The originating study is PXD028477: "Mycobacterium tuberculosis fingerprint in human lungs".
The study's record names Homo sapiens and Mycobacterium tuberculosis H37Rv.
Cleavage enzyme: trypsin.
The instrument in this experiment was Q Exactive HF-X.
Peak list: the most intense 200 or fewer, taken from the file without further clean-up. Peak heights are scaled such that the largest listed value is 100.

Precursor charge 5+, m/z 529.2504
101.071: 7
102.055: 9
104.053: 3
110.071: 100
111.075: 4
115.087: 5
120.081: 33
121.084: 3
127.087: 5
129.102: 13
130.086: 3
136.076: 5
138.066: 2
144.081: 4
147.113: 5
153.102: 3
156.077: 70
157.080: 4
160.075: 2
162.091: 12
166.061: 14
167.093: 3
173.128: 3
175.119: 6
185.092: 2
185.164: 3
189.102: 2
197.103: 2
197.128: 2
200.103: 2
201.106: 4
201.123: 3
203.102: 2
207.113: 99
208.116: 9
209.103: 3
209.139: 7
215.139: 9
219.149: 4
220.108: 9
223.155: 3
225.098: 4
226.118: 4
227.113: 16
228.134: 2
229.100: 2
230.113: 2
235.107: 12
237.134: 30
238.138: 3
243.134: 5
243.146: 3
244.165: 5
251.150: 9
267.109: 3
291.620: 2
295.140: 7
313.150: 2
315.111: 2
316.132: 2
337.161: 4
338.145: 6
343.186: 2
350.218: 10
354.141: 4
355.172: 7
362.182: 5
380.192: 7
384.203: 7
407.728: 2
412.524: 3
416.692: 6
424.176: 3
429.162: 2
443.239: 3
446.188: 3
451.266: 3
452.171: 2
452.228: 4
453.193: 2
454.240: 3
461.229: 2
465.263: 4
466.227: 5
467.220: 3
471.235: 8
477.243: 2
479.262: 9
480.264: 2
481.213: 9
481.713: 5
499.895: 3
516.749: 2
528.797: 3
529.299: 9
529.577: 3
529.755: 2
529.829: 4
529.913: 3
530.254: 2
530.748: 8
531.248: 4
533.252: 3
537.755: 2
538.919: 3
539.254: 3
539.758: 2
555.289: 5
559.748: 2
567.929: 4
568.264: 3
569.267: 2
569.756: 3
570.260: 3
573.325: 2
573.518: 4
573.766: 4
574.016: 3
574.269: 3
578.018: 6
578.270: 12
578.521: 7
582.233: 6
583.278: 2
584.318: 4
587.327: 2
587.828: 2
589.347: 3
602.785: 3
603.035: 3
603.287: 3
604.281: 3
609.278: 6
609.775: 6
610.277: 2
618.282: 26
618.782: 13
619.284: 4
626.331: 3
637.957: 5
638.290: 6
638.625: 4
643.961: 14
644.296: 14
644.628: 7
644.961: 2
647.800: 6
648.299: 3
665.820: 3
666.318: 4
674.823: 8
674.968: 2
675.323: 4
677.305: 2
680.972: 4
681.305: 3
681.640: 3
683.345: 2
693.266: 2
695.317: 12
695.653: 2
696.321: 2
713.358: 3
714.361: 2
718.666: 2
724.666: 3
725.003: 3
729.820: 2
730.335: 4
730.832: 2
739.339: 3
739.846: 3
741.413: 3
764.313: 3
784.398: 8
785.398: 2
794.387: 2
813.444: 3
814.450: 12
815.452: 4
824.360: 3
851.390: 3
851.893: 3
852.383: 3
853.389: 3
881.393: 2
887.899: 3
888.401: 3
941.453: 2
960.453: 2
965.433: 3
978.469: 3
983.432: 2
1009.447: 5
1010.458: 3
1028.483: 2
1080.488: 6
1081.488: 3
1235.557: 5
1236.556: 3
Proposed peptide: SFVHLEPMSHELPC[Carbamidomethyl]GHTQTVQAH
Probability: 99%
Molecular formula: C114H172N34O35S2 | Calculated mass: 2641.2166 Da | Mass error: -0.4 ppm | Cleavages seen: 19 of 22 | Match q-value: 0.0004 | From protein: Alpha-2-macroglobulin (A2M, P01023) | Species: Homo sapiens | Neutral mass: 2641.216 Da | Cleavage: one end was not made by the enzyme | Order taken from the database: S1-F2, V3-H4, P7-M8
Peak annotations: 101.071 = imm(Q); 102.055 = imm(E); 104.053 = imm(M); 110.071 = imm(H); 111.075 = imm(H) iso1; 120.081 = imm(F); 121.084 = imm(F) iso1; 138.066 = y1-H2O; 156.077 = y1; 157.080 = y1 iso1; 173.128 = internal-TV-CO; 197.103 = internal-SH-CO; 200.103 = internal-QA; 201.106 = internal-PM-CO; 201.123 = internal-TV; 207.113 = a2; 208.116 = a2 iso1; 209.103 = y2-H2O; 209.139 = internal-VH-CO; 215.139 = internal-LE-CO; 223.155 = internal-HL-CO; 225.098 = internal-SH; 227.113 = y2; 228.134 = internal-VQ; 229.100 = internal-PM; 230.113 = internal-TQ; 235.107 = b2; 237.134 = internal-VH; 238.138 = internal-VH iso1; 243.134 = internal-LE; 251.150 = internal-HL; 267.109 = internal-HE; 315.111 = internal-PC[Carbamidomethyl]G; 316.132 = internal-PMS; 337.161 = y3-H2O; 338.145 = y3-NH3; 350.218 = internal-VHL; 354.141 = internal-SHE; 355.172 = y3; 362.182 = internal-HLE-H2O; 380.192 = internal-HLE; 384.203 = internal-FVH; 412.524 = y11^3; 443.239 = a4; 452.171 = internal-PC[Carbamidomethyl]GH; 452.228 = y8-H2O^2; 453.193 = internal-PMSH; 454.240 = y4; 461.229 = y8^2; 471.235 = b4; 477.243 = internal-HLEP; 479.262 = internal-VHLE; 480.264 = internal-VHLE iso1; 538.919 = y14^3; 539.254 = y14^3 iso1; 555.289 = y5; 567.929 = y15^3; 568.264 = y15^3 iso1; 569.756 = y10^2; 570.260 = y10^2 iso1; 582.233 = internal-PMSHE; 583.278 = b10^2; 584.318 = b5; 609.278 = y11-H2O^2; 609.775 = y11-NH3^2; 610.277 = y11-NH3^2 iso1; 618.282 = y11^2; 618.782 = y11^2 iso1; 619.284 = y11^2 iso2; 643.961 = y17^3; 644.296 = y17^3 iso1; 644.628 = y17^3 iso2; 644.961 = y17^3 iso3; 647.800 = b11^2; 648.299 = b11^2 iso1; 665.820 = y12-H2O^2; 666.318 = y6-NH3; 674.823 = y12^2; 675.323 = y12^2 iso1; 683.345 = y6; 695.317 = internal-PMSHEL; 696.321 = internal-PMSHEL iso1; 713.358 = b6; 714.361 = b6 iso1; 724.666 = y19^3; 725.003 = y19^3 iso1; 730.335 = b19^3; 739.339 = y13^2; 739.846 = y13^2 iso1; 784.398 = y7; 785.398 = y7 iso1; 851.390 = y15^2; 851.893 = y15^2 iso1; 852.383 = b15-H2O^2; 941.453 = b8; 965.433 = y17^2; 978.469 = y9; 1028.483 = b9; 1235.557 = y11; 1236.556 = y11 iso1